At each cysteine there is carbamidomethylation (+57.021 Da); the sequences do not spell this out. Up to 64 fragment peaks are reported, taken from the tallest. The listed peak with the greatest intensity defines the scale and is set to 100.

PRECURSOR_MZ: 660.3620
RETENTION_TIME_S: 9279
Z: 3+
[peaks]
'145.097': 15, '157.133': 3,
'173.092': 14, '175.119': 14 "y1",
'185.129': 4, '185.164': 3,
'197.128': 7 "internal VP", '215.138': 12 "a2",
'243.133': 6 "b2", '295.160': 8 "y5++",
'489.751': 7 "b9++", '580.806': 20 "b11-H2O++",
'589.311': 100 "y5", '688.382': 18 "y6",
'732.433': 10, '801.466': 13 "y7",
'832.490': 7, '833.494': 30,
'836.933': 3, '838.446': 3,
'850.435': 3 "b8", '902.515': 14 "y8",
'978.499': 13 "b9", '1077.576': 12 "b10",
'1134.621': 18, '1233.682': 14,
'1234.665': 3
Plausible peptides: {"LEQAHTGLQVTLVPMVSR": "90%"}
Elemental formula: C86H147N25O26S
Theoretical neutral mass: 1978.0670 Da
Mass error: -1.4 ppm
Cleavages seen: 8 of 17
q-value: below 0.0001
From protein: Porphobilinogen deaminase (hemC, Q88RE5)
Protein's organism: Pseudomonas putida
Precursor neutral mass: 1978.064 Da
Order not fixed by the main ion series: L1-E2, Q3-L8, P14-S17

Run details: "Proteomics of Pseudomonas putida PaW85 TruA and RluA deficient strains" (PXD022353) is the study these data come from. Species of origin: Pseudomonas putida KT2440. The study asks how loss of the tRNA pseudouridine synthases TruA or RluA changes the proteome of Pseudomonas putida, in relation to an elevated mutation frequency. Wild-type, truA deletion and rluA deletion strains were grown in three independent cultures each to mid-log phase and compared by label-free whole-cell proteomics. Sample conditions: strain: PaW85 (KT2440 isogenic); material: whole cells; genotype: wild type; medium: M9 glucose + casamino acids; time: mid-log phase. Proteolysis: trypsin. Data were collected on LTQ Orbitrap XL.